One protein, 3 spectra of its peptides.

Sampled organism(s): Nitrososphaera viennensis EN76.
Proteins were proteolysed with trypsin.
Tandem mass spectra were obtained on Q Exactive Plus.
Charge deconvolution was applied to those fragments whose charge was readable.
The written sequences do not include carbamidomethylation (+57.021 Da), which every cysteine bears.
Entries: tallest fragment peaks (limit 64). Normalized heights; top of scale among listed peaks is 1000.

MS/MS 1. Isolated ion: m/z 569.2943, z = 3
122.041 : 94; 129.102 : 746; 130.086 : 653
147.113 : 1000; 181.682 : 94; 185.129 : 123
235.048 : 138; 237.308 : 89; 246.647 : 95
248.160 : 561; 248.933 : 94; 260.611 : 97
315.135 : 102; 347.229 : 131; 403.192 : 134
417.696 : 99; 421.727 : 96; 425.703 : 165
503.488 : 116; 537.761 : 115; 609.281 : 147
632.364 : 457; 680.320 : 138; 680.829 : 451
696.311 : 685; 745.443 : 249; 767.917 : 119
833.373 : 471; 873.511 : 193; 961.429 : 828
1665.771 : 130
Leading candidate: RGYTMSHQIAVDVTK
Reliability: confident, 99%
Explained peaks: 129.102 is y1-H2O, 130.086 is y1-NH3, 147.113 is y1, 185.129 is int IA, 248.160 is y2, 347.229 is y3, 537.761 is b9++, 609.281 is b5, 632.364 is y6, 680.320 is b12++, 696.311 is b6, 745.443 is y7, 833.373 is b7, 873.511 is y8, 961.429 is b8

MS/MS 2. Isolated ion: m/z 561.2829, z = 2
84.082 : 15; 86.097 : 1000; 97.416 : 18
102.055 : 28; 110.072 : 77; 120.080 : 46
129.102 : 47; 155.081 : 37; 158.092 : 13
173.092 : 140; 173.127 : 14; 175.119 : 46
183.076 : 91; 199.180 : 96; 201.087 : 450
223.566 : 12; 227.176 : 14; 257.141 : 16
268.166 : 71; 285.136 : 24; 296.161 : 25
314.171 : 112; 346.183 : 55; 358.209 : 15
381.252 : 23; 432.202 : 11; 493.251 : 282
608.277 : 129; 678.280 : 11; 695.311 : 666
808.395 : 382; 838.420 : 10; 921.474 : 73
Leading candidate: EAIISDFGNR
Reliability: confident, 99%
Explained peaks: 86.097 is Imm-L/I, 102.055 is a1, 120.080 is Imm-F, 158.092 is y1-NH3, 173.092 is a2, 175.119 is y1, 183.076 is b2-H2O, 199.180 is int II-CO, 201.087 is b2, 227.176 is int II, 296.161 is b3-H2O, 314.171 is b3, 346.183 is y3, 493.251 is y4, 608.277 is y5, 678.280 is y6-NH3, 695.311 is y6, 808.395 is y7, 921.474 is y8

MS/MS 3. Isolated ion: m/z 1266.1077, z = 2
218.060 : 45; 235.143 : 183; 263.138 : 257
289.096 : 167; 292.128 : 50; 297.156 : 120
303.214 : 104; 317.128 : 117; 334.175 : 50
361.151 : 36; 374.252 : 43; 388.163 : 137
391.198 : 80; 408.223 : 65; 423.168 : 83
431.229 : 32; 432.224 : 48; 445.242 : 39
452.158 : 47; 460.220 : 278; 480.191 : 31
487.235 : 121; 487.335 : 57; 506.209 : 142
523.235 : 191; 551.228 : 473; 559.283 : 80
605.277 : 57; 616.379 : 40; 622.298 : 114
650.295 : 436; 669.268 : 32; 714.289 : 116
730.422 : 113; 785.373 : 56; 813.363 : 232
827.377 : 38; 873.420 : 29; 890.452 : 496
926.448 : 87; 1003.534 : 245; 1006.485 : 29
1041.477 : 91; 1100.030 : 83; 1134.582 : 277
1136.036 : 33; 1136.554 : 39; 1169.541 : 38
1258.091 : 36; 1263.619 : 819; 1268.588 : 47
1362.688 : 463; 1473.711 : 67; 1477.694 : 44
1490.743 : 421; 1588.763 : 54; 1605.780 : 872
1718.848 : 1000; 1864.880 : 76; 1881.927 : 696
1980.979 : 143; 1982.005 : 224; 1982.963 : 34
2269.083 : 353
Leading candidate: VYAGCVYIDQVEMICNELARK
Reliability: confident, 99%
Explained peaks: 218.060 is int GC, 235.143 is a2, 263.138 is b2, 289.096 is int AGC, 292.128 is int YAG, 303.214 is y2, 317.128 is int GCV, 334.175 is b3, 374.252 is y3, 388.163 is int ICN, 391.198 is b4, 423.168 is int CVY, 452.158 is int YAGC, 480.191 is int GCVY, 487.335 is y4, 523.235 is a5, 551.228 is b5, 616.379 is y5, 622.298 is a6, 650.295 is b6, 730.422 is y6, 813.363 is b7, 873.420 is y7-NH3, 890.452 is y7, 926.448 is b8, 1003.534 is y8, 1041.477 is b9, 1134.582 is y9, 1169.541 is b10, 1263.619 is y10, 1268.588 is b11, 1362.688 is y11, 1473.711 is y12-NH3, 1490.743 is y12, 1588.763 is y13-NH3, 1605.780 is y13, 1718.848 is y14, 1864.880 is y15-NH3, 1881.927 is y15, 1980.979 is y16, 2269.083 is y19

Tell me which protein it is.
Serine hydroxymethyltransferase (glyA, A0A060HMT8).

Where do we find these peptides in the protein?
EAIISDFGNR (59-68), VYAGCVYIDQVEMICNELARK (78-98), RGYTMSHQIAVDVTK (335-349).

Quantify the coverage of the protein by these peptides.
46 of its 462 residues (10%).